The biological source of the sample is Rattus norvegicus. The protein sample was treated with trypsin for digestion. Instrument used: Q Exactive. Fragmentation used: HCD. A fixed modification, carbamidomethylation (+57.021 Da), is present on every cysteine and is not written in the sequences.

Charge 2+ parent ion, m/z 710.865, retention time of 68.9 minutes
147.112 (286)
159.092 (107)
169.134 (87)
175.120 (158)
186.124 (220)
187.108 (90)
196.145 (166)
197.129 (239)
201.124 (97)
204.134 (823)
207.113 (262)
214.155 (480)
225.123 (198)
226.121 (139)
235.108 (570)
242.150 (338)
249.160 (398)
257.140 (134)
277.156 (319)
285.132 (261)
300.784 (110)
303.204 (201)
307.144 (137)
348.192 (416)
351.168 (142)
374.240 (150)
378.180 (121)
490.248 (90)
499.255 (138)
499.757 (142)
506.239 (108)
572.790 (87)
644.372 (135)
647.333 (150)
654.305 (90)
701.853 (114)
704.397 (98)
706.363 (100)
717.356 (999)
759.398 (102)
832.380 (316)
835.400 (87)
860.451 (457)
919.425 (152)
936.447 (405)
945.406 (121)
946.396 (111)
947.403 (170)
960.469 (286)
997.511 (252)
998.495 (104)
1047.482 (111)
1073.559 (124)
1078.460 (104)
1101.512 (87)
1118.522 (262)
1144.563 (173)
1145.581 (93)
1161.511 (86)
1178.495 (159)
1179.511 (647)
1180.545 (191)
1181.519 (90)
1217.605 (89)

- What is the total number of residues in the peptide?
  It contains 13 residues.

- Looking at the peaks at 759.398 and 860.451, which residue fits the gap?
  The residue mass of threonine (T) is 101.048, which matches the gap of 101.053.

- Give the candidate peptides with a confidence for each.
  LYFHTDAAQAVGK (prob. 99%)

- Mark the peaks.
  y1 = 147.112 | y2-H2O = 186.124 | y2-NH3 = 187.108 | y2 = 204.134 | a2 = 249.160 | b2 = 277.156 | y3 = 303.204 | y4 = 374.240 | y10-H2O(2+) = 490.248 | y10(2+) = 499.255 | y10(2+) M+1 = 499.757 | y11(2+) = 572.790 | y7 = 644.372 | prec-H2O(2+) = 701.853 | y8 = 759.398 | y9 = 860.451 | b8 = 919.425 | y10 = 997.511 | b9 = 1047.482 | b10-NH3 = 1101.512 | b10 = 1118.522 | y11 = 1144.563 | b11 = 1217.605
Likely also present: SFLLKDPETSQR, charge 2, m/z 710.88; its peaks: y1 = 175.120 | b2 = 235.108 | b3 = 348.192 | b6 = 704.397 | y6 = 717.356 | y7 = 832.380 | y8 = 960.469 | y9 = 1073.559